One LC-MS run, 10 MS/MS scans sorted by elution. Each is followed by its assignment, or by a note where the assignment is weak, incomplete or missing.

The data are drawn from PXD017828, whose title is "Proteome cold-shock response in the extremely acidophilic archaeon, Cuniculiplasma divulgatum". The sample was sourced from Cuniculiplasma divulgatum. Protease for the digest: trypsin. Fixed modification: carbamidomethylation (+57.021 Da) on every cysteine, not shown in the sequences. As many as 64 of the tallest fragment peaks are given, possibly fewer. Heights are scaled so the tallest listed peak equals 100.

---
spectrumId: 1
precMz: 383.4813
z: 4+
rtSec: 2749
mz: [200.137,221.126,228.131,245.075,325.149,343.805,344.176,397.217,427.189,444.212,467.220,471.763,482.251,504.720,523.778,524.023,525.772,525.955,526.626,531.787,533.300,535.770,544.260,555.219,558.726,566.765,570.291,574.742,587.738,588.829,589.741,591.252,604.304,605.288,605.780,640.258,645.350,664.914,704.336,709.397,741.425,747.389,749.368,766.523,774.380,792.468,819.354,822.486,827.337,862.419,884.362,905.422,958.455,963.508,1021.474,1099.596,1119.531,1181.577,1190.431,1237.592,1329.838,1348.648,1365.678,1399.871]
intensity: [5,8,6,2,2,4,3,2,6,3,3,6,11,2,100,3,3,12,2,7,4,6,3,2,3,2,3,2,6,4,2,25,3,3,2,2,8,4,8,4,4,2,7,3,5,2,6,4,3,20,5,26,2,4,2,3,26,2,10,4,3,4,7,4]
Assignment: MATGLYKPLKPALK (prob. 60%) or other (prob. 40%)
Marked peaks: 664.914 is y_12^2, 747.389 is b_7-H2O, 766.523 is y_7, 1399.871 is y_13

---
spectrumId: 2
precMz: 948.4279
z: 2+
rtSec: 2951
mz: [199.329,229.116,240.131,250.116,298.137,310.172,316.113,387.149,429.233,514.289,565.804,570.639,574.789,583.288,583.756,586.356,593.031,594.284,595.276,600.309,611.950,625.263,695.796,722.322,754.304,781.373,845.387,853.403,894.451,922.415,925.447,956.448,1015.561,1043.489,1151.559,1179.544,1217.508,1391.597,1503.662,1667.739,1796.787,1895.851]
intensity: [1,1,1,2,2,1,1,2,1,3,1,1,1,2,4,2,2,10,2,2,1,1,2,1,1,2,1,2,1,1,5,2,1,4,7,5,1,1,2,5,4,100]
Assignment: VEDEKHDPTDFMAAYK (prob. 90%)
PTMs: none | Chemical formula: C83H122N20O29S | Theoretical neutral mass: 1894.8407 Da | Bond coverage: 7 of 15
Marked peaks: 229.116 is b_2, 310.172 is y_2, 583.288 is y_5, 583.756 is b_10^2, 845.387 is y_7, 1043.489 is y_9, 1667.739 is y_14, 1796.787 is y_15, 1895.851 is p

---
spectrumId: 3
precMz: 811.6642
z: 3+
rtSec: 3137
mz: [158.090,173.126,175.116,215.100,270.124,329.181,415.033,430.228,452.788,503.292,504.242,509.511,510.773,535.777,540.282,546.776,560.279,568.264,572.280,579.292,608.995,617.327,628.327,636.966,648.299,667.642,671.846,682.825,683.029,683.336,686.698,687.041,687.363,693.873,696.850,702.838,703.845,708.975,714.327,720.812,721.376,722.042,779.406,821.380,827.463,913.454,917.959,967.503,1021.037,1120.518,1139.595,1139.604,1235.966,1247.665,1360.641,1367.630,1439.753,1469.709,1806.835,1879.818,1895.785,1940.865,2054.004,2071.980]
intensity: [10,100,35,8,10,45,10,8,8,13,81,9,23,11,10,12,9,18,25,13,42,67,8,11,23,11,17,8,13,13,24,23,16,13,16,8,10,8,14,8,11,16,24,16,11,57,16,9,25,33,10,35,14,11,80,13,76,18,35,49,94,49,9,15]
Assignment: GHCMFCGSETEWHELPNEGR (prob. 60%) or other (prob. 40%)
Marked peaks: 158.090 is y_1-NH3, 175.116 is y_1, 560.279 is y_9-H2O^2, 572.280 is y_5, 1120.518 is y_9-NH3, 1367.630 is y_11

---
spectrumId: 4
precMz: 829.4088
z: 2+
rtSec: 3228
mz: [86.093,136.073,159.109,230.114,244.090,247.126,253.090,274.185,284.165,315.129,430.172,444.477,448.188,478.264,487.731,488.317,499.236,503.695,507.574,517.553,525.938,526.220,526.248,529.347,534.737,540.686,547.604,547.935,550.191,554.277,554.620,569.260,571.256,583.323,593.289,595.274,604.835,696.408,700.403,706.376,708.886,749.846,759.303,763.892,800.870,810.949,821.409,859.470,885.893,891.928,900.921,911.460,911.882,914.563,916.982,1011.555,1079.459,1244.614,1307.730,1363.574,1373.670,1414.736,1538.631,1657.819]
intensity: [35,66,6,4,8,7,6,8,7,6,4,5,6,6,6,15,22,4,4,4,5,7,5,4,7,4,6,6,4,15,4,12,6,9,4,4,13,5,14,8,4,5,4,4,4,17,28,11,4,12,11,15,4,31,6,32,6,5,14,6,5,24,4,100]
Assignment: DQGEQIQYIIDAHK (prob. 90%)
PTMs: none | Chemical formula: C72H112N20O25 | Theoretical neutral mass: 1656.8107 Da | Bond coverage: 4 of 13
Marked peaks: 583.323 is y_5, 696.408 is y_6, 859.470 is y_7, 1414.736 is y_12, 1657.819 is p

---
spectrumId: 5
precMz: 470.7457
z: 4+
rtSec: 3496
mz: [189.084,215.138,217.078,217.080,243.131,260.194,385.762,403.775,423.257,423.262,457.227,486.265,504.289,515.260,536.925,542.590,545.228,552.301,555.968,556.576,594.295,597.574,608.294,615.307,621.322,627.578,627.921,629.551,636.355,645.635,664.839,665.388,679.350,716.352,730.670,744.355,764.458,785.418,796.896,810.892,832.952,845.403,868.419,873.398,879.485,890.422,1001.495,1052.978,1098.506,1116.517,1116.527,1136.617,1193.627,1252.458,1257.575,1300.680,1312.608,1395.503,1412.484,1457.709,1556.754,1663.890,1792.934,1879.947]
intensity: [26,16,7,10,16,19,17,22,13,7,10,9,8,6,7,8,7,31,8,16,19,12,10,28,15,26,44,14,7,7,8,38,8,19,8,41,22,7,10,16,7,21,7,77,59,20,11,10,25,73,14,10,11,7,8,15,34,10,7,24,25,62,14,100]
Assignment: SELREEEKDVLEYIK (prob. 99%)
PTMs: none | Chemical formula: C82H134N20O30 | Theoretical neutral mass: 1878.9575 Da | Bond coverage: 12 of 14
Marked peaks: 189.084 is a_2, 217.080 is b_2, 260.194 is y_2, 423.262 is y_3, 457.227 is internal DVLE, 486.265 is b_4, 504.289 is y_8^2, 552.301 is y_4, 608.294 is b_10^2, 615.307 is b_5, 664.839 is b_11^2, 665.388 is y_5, 744.355 is b_6, 764.458 is y_6, 810.892 is b_13^2, 845.403 is a_7, 873.398 is b_7, 879.485 is y_7, 1001.495 is b_8, 1098.506 is b_9-H2O, 1116.517 is b_9, 1136.617 is y_9, 1457.709 is b_12, 1663.890 is y_13, 1792.934 is y_14

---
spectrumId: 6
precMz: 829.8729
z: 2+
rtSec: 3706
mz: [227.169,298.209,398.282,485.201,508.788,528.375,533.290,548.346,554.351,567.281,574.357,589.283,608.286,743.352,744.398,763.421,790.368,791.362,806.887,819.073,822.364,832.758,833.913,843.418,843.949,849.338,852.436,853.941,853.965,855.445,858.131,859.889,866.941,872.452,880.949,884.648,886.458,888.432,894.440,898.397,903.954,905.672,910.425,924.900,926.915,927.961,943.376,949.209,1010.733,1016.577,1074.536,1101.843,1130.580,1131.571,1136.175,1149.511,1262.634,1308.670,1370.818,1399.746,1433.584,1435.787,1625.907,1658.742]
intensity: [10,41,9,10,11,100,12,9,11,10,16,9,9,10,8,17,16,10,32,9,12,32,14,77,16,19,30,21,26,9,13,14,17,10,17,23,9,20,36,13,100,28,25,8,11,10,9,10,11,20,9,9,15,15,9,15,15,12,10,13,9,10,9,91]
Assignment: [+42.0106]-MISEEVNENNFYK (prob. 40%) or MISEEVNENNFYK[+42.0106] (prob. 20%) or other (prob. 40%)
Localization is not certain.
Marked peaks (best match): 485.201 is b_4-H2O, 743.352 is y_12^2, 1658.742 is p

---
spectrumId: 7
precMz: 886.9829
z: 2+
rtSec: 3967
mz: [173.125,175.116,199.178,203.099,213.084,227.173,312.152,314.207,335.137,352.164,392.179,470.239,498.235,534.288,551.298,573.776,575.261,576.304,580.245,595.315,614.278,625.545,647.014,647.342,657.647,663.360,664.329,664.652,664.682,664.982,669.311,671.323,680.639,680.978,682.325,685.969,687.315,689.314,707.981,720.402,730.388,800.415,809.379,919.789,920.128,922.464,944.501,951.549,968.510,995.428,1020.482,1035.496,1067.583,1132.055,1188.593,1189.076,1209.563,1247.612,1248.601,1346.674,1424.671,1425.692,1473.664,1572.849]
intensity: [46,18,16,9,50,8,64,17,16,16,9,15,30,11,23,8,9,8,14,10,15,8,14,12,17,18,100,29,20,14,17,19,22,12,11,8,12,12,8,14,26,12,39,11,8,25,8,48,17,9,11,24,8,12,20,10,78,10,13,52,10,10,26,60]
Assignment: SILIVTDSPMHLTAFK (prob. 90%)
PTMs: none | Chemical formula: C81H133N19O23S | Theoretical neutral mass: 1771.9542 Da | Bond coverage: 6 of 15
Marked peaks: 173.125 is a_2, 314.207 is b_3, 573.776 is y_10^2, 730.388 is y_13^2, 944.501 is y_8, 1247.612 is y_11, 1346.674 is y_12, 1572.849 is y_14

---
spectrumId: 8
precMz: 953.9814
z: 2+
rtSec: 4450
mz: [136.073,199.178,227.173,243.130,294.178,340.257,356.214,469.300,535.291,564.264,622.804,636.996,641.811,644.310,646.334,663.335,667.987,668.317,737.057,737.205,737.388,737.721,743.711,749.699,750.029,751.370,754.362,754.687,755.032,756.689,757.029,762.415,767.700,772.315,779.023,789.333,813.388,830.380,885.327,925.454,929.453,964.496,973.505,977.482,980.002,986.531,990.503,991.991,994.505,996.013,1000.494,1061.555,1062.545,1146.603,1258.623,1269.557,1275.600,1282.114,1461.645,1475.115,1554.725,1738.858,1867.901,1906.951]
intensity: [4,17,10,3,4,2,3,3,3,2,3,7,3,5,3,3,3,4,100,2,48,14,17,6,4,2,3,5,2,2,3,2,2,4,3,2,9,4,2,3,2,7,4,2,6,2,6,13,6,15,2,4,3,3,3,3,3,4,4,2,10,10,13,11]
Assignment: AGTAGMQNVLAMVQSGMIK (prob. 60%) or other (prob. 40%)
Marked peaks: 535.291 is y_5, 646.334 is y_6-NH3, 762.415 is y_7, 830.380 is b_9, 925.454 is b_10-H2O, 964.496 is y_9, 1906.951 is p

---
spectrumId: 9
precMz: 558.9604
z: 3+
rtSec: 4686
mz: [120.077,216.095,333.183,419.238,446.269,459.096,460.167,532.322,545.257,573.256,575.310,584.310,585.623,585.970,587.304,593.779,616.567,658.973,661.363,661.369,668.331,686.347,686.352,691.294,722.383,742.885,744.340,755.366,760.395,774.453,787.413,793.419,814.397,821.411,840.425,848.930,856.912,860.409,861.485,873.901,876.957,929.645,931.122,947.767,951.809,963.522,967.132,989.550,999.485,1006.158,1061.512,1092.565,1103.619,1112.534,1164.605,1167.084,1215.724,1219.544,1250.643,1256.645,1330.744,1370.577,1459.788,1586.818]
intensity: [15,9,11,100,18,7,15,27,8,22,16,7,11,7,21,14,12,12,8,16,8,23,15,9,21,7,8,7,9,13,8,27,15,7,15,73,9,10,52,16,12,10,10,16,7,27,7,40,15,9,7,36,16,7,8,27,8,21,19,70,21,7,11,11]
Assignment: NTEDLLQSLEIPFR (prob. 99%)
PTMs: none | Chemical formula: C74H119N19O25 | Theoretical neutral mass: 1673.8625 Da | Bond coverage: 10 of 13
Marked peaks: 216.095 is b_2, 419.238 is y_3, 460.167 is b_4, 532.322 is y_4, 545.257 is a_5, 573.256 is b_5, 661.369 is y_5, 668.331 is b_6-H2O, 686.347 is b_6, 774.453 is y_6, 814.397 is b_7, 861.485 is y_7, 989.550 is y_8, 1215.724 is y_10, 1256.645 is b_11, 1330.744 is y_11, 1459.788 is y_12

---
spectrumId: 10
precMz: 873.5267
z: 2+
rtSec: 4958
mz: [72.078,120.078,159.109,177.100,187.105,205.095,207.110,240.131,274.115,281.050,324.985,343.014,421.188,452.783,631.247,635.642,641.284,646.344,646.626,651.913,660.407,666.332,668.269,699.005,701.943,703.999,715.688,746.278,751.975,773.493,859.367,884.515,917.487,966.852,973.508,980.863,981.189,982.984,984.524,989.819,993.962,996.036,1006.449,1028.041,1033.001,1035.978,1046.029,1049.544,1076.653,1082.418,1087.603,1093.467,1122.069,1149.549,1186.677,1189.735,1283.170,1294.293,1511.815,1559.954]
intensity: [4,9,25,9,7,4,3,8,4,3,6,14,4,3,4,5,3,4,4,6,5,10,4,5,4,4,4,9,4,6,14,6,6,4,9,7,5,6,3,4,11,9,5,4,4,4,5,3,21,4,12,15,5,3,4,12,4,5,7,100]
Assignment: SVGTVILGFVLNGTLKK (prob. 90%)
PTMs: none | Chemical formula: C81H140N20O22 | Theoretical neutral mass: 1745.0451 Da | Bond coverage: 7 of 16
Marked peaks: 120.078 is imm(F), 187.105 is b_2, 651.913 is y_12^2, 660.407 is y_6, 751.975 is y_14^2, 773.493 is y_7, 1076.653 is y_10, 1189.735 is y_11, 1559.954 is y_15